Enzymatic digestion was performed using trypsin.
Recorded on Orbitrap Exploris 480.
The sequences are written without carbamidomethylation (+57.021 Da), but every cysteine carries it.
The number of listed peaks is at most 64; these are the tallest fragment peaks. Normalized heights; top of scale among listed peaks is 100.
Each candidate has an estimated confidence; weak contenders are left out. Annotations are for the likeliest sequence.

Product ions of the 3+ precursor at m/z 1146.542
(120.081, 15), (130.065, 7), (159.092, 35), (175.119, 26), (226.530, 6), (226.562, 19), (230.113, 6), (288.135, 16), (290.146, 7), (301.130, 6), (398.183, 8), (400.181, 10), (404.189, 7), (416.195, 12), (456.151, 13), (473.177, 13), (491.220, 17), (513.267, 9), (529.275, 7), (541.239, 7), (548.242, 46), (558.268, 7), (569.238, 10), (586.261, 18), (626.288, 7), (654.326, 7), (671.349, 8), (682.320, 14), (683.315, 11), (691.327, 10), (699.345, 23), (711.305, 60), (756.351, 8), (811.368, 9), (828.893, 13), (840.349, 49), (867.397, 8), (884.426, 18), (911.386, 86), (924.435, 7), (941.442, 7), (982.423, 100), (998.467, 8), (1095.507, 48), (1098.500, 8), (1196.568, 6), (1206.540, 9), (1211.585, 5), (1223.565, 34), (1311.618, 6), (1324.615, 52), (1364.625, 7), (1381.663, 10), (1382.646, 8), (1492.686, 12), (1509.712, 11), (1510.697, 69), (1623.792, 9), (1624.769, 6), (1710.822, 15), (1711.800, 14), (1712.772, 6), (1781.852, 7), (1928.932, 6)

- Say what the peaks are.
  120.081 (Imm-F), 159.092 (Imm-W), 175.119 (y1), 230.113 (int(TQ)), 288.135 (int(WT)), 290.146 (y2), 301.130 (b2), 398.183 (int(WTQ-H2O)), 400.181 (int(NGDI)), 404.189 (y3), 416.195 (int(WTQ)), 456.151 (b4-NH3), 473.177 (b4), 491.220 (y4), 529.275 (int(IWTQ)), 548.242 (y5), 558.268 (a5), 569.238 (b5-NH3), 586.261 (b5), 671.349 (a6), 682.320 (b6-NH3), 699.345 (b6), 711.305 (y6), 840.349 (y7), 867.397 (b8-NH3), 884.426 (b8), 911.386 (y8), 941.442 (b9), 982.423 (y9), 998.467 (b10), 1196.568 (b12), 1206.540 (y11-NH3), 1211.585 (y22-H2O²⁺), 1223.565 (y11), 1324.615 (y12), 1364.625 (b14-NH3), 1492.686 (b15-NH3), 1509.712 (b15), 1510.697 (y13), 1710.822 (y15), 1781.852 (y16)

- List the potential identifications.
  1) WNGDIIGQGGPTNAQFASIWTQLAAEYGSNDR - 0.99

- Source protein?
  cellulase (FOMPIDRAFT_100175, S8EE09, Fomitopsis schrenkii), residues 120 to 151.